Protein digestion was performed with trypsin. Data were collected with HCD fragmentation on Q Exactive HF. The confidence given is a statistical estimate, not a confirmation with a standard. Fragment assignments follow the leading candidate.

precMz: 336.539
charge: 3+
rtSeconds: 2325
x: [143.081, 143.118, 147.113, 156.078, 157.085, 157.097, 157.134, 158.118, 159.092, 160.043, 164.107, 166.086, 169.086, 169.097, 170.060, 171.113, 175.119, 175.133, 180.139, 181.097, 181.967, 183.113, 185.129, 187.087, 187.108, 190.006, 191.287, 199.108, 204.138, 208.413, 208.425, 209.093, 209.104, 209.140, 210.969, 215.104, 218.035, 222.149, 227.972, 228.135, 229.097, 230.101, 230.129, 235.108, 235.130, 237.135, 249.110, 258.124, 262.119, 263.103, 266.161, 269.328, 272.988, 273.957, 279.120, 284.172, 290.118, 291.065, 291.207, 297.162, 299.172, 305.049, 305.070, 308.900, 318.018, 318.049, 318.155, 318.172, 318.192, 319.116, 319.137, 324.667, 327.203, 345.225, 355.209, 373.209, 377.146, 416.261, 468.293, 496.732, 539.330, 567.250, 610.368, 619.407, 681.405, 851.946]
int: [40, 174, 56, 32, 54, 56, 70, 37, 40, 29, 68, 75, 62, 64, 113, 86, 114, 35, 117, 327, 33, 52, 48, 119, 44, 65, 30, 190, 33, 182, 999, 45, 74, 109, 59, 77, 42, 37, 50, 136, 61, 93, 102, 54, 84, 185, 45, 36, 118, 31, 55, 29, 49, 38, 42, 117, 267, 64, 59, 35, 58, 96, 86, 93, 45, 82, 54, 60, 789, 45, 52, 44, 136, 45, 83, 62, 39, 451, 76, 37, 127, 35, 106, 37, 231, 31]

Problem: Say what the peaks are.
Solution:
y1 +K	147.11
y2 +H	284.17
y3 +A	355.21
y4 +L	468.29
y5 +A	539.33
y6 +A	610.37
y7 +A	681.41
b2 +VA	171.11
b3 +G	228.14
b4 +V	327.20
y2-H2O	266.16
a2	143.12

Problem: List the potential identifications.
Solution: VAGVAAALAHK
Certainty: 0.99

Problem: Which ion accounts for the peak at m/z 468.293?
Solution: The ion at m/z 468.293 is y4, corresponding to the last 4 residues (LAHK), charge 1+.

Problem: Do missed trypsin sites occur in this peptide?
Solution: No, none.

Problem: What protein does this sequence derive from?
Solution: Beta-globin (Hbb-bs, A8DUK4), residues 135 to 145 (not unique: other genes encoding it, 1).